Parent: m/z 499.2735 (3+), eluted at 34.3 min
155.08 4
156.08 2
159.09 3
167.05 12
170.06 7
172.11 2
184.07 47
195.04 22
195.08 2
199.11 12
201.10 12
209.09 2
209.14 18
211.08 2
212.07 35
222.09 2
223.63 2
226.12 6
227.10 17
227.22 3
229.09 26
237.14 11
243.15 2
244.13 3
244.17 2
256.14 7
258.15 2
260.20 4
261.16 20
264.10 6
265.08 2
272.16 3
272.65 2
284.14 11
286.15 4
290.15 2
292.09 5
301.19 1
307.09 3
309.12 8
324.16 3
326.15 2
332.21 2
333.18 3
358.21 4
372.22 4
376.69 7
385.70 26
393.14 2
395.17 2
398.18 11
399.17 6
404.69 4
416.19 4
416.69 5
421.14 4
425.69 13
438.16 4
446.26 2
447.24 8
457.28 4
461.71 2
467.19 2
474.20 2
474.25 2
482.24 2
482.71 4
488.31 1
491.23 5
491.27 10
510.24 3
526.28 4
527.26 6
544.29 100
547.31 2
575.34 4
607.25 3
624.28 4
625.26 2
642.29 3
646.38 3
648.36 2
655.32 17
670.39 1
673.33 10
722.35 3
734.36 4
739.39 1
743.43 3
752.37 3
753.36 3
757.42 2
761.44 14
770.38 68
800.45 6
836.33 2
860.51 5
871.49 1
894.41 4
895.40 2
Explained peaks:
- 244.17: y2
- 286.15: b5^2
- 301.19: y3
- 358.21: y4
- 457.28: y5
- 474.25: b4
- 670.39: y7
- 739.39: b7
- 757.42: y8
Ranking: {"GYRPPPASNVVGGPK": "high"}
Modifications: none
Chemical formula: C67H106N20O19
Monoisotopic mass: 1494.7943 Da
Mass error: +2.9 ppm
Intensity explained: 3%
Protein: Activating signal cointegrator 1 complex subunit 2 (ascc2, Q7SYC1)
Position in protein: 712-726
Observed mass: 1494.799 Da
Residues whose order the peaks leave open: G1-P4, P6-A7, N9-V10, P14-K15
Apparently also in the isolation window: NNPEPWNK (2+, m/z 499.74): b2 229.09, y2 261.16, b3 326.15, y3 447.24, y4 544.29, y5 673.33, y6 770.38

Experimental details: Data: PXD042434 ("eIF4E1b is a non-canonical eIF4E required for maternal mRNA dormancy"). Sample origin: Danio rerio. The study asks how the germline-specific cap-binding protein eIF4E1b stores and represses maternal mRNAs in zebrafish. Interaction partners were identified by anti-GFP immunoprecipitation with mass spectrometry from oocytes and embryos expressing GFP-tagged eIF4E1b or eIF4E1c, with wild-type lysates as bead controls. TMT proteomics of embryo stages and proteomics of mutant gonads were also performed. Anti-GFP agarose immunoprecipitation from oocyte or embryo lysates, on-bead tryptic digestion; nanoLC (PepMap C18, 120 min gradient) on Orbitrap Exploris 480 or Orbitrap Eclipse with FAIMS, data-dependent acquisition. Proteolysis was carried out with trypsin. Precursors were fragmented using HCD.